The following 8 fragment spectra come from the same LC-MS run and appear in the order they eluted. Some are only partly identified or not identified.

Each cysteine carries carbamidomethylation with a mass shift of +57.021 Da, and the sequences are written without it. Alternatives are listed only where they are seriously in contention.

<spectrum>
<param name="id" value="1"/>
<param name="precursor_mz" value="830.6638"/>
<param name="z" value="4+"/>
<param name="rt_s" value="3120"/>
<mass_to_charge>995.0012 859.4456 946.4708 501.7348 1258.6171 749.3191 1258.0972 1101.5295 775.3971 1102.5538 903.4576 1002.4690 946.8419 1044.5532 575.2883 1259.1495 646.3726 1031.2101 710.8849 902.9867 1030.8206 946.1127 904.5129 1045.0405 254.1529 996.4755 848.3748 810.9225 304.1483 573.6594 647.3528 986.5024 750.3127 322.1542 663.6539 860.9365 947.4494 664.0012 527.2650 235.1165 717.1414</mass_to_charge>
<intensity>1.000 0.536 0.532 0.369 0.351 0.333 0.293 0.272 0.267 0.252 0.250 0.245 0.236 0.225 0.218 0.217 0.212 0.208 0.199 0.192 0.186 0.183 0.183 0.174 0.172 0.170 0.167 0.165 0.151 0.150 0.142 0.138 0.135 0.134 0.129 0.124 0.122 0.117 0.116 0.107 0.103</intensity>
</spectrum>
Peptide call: ETPGVPSHPSQDVPSSPAEESGSRPGPGPVRPK [0.90]
Calculated mass: 3318.6229 Da
Precursor error: +1.0 ppm
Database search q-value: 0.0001
Residues the ladder does not order: E1-D12, S21-K33
What each peak is:
* 575.2883 = PGVPSH internal
* 646.3726 = y13++
* 710.8849 = y14++
* 775.3971 = y15++
* 810.9225 = y16++
* 859.4456 = y17++
* 902.9867 = y18++
* 946.4708 = y19++
* 986.5024 = y20-NH3++
* 995.0012 = y20++
* 1044.5532 = y21++

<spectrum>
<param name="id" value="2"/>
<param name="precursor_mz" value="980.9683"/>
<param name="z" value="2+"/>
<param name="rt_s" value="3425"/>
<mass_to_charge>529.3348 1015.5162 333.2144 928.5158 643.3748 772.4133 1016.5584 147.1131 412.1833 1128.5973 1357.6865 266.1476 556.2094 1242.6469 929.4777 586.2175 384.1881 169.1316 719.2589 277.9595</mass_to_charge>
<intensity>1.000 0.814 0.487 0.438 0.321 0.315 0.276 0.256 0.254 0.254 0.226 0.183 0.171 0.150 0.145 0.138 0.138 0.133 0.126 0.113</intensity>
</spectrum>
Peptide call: VGDGM[+15.9949]QDNLSGVENPVSVK [0.90]
Calculated mass: 1959.9208 Da
Precursor error: +0.7 ppm
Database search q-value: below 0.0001
Residues the ladder does not order: V1-Q6, N8-S10, G11-V12, P15-V16, S17-V18
What each peak is:
* 147.1131 = y1+
* 333.2144 = y3+
* 412.1833 = b5-CH4SO+
* 529.3348 = y5+
* 586.2175 = b6-H2O+
* 643.3748 = y6+
* 719.2589 = b7+
* 772.4133 = y7+
* 928.5158 = y9+
* 1242.6469 = y12+
* 1357.6865 = y13+

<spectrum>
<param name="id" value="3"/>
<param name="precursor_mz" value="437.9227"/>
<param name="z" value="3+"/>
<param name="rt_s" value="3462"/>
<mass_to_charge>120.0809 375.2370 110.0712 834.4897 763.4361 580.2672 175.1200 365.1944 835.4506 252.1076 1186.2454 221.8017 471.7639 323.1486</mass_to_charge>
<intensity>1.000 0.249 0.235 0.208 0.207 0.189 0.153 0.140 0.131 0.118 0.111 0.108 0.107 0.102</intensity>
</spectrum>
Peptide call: IINHAQFITVR [0.90]
Calculated mass: 1310.7459 Da
Precursor error: +0.3 ppm
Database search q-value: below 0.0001
Residues the ladder does not order: I1-H4, Q6-I8, T9-V10
What each peak is:
* 110.0712 = H immonium
* 120.0809 = F immonium
* 175.1200 = y1+
* 252.1076 = NH internal
* 323.1486 = NHA internal
* 365.1944 = INH internal
* 375.2370 = y3+
* 763.4361 = y6+
* 834.4897 = y7+

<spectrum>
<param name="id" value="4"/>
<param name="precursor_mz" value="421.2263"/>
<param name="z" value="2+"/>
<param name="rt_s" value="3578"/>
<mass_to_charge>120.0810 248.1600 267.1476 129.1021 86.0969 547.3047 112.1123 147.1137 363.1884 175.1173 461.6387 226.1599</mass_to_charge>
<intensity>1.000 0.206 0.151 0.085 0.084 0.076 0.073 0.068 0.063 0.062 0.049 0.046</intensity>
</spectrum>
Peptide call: FFALDTK [0.85]
Calculated mass: 840.4382 Da
Precursor error: -0.1 ppm
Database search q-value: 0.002
Residues the ladder does not order: A3-L4
What each peak is:
* 86.0969 = L/I immonium
* 120.0810 = F immonium
* 129.1021 = y1-H2O+
* 147.1137 = y1+
* 248.1600 = y2+
* 267.1476 = a2+
* 363.1884 = y3+
* 547.3047 = y5+

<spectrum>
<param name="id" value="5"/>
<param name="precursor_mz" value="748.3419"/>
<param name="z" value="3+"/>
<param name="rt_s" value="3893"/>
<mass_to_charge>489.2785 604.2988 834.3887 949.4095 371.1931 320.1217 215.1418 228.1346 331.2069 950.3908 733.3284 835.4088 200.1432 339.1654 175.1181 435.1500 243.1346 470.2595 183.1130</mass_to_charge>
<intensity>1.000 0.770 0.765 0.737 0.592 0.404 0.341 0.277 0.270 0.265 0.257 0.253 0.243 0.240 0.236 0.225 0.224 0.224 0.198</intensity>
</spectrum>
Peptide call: LEQVQVFGDDYDTEDGTGVR [0.90]
Calculated mass: 2242.0026 Da
Precursor error: +0.6 ppm
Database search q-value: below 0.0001
Residues the ladder does not order: L1-E2, Q5-Y11, T13-E14, G16-T17, G18-V19
What each peak is:
* 175.1181 = y1+
* 215.1418 = a2+
* 228.1346 = QV internal
* 243.1346 = b2+
* 320.1217 = FGD internal
* 331.2069 = y3+
* 371.1931 = b3+
* 435.1500 = FGDD internal
* 470.2595 = b4+
* 489.2785 = y5+
* 604.2988 = y6+
* 834.3887 = y8+
* 949.4095 = y9+

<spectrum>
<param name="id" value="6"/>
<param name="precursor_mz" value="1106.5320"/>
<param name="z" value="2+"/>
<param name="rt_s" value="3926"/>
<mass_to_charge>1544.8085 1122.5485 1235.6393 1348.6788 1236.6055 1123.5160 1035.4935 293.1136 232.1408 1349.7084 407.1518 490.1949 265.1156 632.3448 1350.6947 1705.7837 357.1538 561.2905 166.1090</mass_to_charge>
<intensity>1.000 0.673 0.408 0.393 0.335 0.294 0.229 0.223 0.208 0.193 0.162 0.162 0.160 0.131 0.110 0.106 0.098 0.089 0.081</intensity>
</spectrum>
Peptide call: YENTCPVLLSSSTQASLEGR [0.90]
Calculated mass: 2211.0478 Da
Precursor error: +0.8 ppm
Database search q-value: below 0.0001
Residues the ladder does not order: Y1-E2, T4-C5, P6-L8, S11-Q14, S16-E18, G19-R20
What each peak is:
* 232.1408 = y2+
* 265.1156 = a2+
* 293.1136 = b2+
* 407.1518 = b3+
* 490.1949 = b4-H2O+
* 561.2905 = y5+
* 632.3448 = y6+
* 1035.4935 = y10+
* 1122.5485 = y11+
* 1235.6393 = y12+
* 1544.8085 = y15+

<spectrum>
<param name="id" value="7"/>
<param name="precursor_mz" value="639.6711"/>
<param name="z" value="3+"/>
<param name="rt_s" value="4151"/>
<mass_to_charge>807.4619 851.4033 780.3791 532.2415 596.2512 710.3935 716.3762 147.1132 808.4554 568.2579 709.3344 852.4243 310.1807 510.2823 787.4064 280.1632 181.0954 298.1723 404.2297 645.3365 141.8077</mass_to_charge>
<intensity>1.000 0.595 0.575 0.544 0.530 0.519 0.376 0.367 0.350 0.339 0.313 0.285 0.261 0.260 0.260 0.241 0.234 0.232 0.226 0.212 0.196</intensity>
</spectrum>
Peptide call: [-17.0265]-QLSM[+15.9949]HIAAMKPTVLSYK [0.50] or [-17.0265]-QISM[+15.9949]HIAAMKPTVLSYK [0.50]
The sequence fits with Ile and with Leu.
What each peak is for the leading candidate:
* 147.1132 = y1+
* 310.1807 = y2+
* 404.2297 = y7++
* 510.2823 = y4+
* 568.2579 = a5+
* 596.2512 = b5+
* 645.3365 = b6-CH4SO+
* 709.3344 = b6+
* 716.3762 = b7-CH4SO+
* 780.3791 = b7+
* 787.4064 = b8-CH4SO+
* 807.4619 = y7+
* 851.4033 = b8+

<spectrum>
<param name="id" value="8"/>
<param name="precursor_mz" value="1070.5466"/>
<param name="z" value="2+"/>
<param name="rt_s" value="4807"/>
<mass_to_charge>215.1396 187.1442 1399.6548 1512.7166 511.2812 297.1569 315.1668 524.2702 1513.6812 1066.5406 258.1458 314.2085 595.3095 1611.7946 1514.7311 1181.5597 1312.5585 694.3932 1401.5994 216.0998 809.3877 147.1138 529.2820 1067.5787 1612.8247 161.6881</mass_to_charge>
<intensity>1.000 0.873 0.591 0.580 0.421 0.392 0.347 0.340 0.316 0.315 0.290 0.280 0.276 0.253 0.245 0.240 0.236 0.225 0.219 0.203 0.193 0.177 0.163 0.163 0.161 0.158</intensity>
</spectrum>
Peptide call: TLVNTVLSMDKEDVATFEK [0.99]
Calculated mass: 2139.0769 Da
Precursor error: +0.8 ppm
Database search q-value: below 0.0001
Residues the ladder does not order: T1-L2, N4-T5, S8-M9, K11-V14, T16-E18
What each peak is:
* 147.1138 = y1+
* 187.1442 = a2+
* 215.1396 = b2+
* 216.0998 = NT internal
* 258.1458 = y2-H2O+
* 297.1569 = VNT-H2O internal
* 314.2085 = b3+
* 315.1668 = VNT internal
* 511.2812 = b5-H2O+
* 524.2702 = y4+
* 595.3095 = y5+
* 1066.5406 = y9+
* 1181.5597 = y10+
* 1399.6548 = y12+
* 1512.7166 = y13+
* 1611.7946 = y14+

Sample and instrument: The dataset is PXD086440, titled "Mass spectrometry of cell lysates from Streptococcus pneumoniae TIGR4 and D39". Species in the dataset: Streptococcus pneumoniae TIGR4 and Streptococcus pneumoniae D39. Filtered lysates separated on Superdex 75 SEC; fractions 4-5 concentrated (10 kDa cutoff), run on 12% SDS-PAGE, Coomassie-stained bands excised and trypsin-digested; LC-MS/MS on Q Exactive HF. Proteins were subjected to digestion with trypsin. Data were collected on Q Exactive HF.